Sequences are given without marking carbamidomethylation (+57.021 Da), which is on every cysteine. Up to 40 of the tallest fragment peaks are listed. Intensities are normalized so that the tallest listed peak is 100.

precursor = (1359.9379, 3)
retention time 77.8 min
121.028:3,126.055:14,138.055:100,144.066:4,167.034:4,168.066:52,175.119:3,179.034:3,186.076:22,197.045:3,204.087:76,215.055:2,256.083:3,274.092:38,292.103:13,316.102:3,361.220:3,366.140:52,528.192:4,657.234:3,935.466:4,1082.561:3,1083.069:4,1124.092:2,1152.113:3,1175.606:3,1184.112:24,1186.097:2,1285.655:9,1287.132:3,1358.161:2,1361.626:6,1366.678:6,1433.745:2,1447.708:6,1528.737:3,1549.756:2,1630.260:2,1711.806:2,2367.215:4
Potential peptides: none found
Measured neutral mass: 4076.792 Da

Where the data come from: Sample species: Dicentrarchus labrax. Sample details: material: blood serum. The digestion used trypsin. Run on Orbitrap Exploris 480.